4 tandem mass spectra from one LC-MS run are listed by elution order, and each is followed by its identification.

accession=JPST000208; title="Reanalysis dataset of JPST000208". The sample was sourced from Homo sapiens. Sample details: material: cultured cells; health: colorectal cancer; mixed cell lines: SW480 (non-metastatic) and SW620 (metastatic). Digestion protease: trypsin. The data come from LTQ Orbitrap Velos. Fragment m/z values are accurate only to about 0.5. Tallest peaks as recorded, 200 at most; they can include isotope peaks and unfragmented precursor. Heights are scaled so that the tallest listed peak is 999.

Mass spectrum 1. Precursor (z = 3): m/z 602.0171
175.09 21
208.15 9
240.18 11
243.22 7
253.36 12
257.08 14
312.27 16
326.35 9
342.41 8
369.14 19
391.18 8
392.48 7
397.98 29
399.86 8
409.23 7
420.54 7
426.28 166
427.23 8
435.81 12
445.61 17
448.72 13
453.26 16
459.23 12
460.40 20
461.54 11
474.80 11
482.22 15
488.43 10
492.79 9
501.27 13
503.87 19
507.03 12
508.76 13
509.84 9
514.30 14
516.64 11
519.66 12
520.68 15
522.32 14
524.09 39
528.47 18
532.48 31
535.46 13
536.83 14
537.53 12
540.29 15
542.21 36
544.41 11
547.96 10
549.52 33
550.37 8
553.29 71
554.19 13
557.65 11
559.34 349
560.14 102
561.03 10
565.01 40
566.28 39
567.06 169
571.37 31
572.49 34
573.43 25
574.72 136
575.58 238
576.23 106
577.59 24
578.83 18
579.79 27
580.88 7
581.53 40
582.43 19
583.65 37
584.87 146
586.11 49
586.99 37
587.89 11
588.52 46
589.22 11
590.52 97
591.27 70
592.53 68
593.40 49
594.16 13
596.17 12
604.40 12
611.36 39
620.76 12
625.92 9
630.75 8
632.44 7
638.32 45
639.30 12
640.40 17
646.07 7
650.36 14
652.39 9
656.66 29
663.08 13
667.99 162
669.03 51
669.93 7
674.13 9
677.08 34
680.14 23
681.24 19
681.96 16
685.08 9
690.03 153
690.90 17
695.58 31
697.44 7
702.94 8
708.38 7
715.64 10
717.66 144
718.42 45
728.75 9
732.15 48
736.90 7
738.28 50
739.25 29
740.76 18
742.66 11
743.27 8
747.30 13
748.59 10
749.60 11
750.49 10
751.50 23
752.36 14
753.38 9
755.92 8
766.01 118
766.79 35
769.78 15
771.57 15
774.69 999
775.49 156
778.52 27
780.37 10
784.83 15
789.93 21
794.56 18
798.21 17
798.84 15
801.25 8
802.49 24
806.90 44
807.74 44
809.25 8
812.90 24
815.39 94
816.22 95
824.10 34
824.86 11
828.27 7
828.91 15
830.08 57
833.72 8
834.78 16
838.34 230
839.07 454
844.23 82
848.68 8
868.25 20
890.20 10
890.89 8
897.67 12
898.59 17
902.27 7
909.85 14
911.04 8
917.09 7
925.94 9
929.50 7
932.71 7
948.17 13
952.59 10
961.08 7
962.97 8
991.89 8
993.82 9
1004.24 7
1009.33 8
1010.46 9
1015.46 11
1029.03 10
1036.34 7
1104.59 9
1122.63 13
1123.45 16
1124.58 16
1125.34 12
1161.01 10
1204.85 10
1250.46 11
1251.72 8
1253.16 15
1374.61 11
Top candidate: KKNVLTNVLRPDNHR
Probability correct: 99%
Peak assignments:
y1	175.09
y3	426.28
y5	638.32
y10^2	611.36
y11^2	667.99
y12^2	717.66
y13^2	774.69
y14^2	838.34
y14^3	559.34
b12^2	690.03
b14^2	815.39
b5-17	566.28
b10-18^2	574.72
y3 13C	427.23
y5 13C	639.30

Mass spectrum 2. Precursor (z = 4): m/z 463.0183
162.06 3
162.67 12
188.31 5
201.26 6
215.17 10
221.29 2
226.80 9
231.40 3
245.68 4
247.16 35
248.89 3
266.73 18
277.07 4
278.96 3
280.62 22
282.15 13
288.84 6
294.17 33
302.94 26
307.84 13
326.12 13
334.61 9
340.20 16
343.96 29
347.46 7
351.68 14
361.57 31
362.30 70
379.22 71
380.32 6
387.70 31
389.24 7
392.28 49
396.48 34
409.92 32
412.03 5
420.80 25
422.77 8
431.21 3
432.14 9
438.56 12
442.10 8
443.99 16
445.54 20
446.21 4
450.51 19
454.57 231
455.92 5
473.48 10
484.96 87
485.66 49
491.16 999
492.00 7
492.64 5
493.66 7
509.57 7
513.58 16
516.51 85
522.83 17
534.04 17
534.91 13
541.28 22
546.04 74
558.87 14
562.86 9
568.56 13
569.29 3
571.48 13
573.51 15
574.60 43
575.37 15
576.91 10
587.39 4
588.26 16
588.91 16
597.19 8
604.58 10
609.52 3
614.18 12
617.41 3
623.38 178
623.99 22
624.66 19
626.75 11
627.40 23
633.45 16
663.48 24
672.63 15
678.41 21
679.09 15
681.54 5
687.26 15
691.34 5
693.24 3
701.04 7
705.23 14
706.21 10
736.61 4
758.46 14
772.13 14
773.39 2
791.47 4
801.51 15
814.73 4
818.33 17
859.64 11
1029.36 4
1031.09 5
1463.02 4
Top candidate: KIHPQTIIAGWREATK
Probability correct: 98%
Peak assignments:
y9^2	516.51
y13^3	491.16
y15^3	574.60
b3	379.22
y12-18^2	678.41
y13-18^3	484.96
b3-17	362.30
y11^2 or b11^2	623.38
b3 13C	380.32

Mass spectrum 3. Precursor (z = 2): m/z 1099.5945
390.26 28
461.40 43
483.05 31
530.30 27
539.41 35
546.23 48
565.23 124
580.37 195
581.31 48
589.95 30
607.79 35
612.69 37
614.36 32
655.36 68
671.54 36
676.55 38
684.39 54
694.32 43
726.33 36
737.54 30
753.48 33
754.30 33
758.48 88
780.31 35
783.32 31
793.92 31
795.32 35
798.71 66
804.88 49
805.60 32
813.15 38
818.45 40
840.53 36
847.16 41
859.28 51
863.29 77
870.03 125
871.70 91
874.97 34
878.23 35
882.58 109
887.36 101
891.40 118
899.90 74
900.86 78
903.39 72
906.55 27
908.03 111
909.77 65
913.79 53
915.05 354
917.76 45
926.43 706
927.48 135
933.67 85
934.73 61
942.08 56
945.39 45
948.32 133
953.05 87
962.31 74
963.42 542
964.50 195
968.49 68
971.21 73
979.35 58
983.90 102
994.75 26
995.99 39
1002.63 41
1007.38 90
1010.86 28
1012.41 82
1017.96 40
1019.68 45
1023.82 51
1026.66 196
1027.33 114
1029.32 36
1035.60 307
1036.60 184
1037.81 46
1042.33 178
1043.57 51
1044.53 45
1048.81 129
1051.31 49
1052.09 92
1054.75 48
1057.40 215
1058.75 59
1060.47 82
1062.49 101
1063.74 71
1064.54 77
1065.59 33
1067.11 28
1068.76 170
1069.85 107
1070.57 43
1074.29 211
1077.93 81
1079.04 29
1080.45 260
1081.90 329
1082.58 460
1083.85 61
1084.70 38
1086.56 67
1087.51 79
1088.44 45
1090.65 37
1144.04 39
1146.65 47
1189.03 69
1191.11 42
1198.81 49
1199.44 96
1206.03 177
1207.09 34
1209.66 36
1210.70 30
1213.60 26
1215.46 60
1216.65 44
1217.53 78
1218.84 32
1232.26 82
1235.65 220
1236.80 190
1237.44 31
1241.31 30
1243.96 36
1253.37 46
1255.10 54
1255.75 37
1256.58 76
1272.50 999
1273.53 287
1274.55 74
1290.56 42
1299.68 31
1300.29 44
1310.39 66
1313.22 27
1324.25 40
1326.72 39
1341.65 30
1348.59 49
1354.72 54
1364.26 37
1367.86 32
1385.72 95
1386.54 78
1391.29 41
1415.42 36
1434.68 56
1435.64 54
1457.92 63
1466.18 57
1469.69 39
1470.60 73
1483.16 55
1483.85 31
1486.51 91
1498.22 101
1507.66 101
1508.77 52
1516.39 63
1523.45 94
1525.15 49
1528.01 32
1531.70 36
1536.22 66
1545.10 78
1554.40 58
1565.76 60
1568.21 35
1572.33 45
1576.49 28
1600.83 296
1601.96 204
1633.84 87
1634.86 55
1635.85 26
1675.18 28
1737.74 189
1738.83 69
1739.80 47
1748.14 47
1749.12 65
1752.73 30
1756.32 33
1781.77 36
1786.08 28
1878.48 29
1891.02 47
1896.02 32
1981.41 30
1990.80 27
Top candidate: KFGKHGGTIPIVPTAEFQDR
Probability correct: 99%
Peak assignments:
y4	565.23
y8	963.42
y9	1062.49
y11	1272.50
y12	1385.72
y15	1600.83
y16	1737.74
y17^2	933.67
y19^2	1035.60
b6	655.36
b9	926.43
b12	1235.65
b16	1633.84
b19^2	1012.41
y8-18	945.39
y18-18^2	953.05
y19-18^2	1026.66
b5-18	580.37
b8-18	795.32
b18-18	1891.02
b9 13C	927.48
y8 13C	964.50
b12 13C	1236.80
y11 13C	1273.53
y12 13C	1386.54
y15 13C	1601.96
b16 13C	1634.86
y16 13C	1738.83

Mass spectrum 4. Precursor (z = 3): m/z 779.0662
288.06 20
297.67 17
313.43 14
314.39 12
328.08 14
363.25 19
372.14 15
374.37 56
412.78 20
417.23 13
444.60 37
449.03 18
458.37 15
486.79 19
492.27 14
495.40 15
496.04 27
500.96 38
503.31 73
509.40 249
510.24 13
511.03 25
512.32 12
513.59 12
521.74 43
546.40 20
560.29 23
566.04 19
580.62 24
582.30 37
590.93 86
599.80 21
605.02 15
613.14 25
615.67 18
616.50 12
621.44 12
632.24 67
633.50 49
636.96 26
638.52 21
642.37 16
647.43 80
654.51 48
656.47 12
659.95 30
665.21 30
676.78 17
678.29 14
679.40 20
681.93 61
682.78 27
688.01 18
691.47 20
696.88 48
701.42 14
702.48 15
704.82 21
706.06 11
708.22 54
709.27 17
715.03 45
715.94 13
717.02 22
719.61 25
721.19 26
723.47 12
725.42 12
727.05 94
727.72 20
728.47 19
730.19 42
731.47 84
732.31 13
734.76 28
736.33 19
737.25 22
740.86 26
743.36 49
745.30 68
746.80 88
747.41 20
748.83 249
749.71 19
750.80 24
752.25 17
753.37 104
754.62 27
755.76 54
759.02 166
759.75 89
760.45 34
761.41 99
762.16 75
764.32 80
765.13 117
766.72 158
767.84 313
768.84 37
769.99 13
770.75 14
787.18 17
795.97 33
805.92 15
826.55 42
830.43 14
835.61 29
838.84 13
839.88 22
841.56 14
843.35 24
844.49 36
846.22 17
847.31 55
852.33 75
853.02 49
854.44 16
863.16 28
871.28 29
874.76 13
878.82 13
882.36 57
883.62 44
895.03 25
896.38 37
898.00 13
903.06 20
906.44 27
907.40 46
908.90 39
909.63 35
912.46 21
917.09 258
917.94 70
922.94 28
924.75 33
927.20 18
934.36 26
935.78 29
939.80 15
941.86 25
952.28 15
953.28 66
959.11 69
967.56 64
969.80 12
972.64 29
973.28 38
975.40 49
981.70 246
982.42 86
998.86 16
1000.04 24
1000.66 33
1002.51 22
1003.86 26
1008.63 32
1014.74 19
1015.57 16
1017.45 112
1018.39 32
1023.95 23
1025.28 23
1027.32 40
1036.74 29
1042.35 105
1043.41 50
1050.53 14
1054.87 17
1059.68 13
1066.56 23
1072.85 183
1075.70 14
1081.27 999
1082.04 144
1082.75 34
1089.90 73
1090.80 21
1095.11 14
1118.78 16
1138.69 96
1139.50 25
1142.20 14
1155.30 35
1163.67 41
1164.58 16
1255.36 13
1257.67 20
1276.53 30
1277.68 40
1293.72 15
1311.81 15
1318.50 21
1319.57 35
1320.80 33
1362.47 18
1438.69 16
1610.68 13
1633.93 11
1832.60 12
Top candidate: RRQNVAYEYLC(cam)HLEEAKR
Probability correct: 99%
Peak assignments:
y3	374.37
y4	503.31
y5	632.24
y6	745.30
y8	1042.35
y10^2	659.95
b5	654.51
b8	1017.45
b8^2	509.40
b9^2	590.93
b10^2	647.43
b12^2	795.97
b14^2	917.09
b15^2	981.70
b17^2	1081.27
y9-17	1138.69
b17-17^2	1072.85
y17^3 or b11^2	727.05
b8 13C	1018.39
y8 13C	1043.41
y9-17 13C	1139.50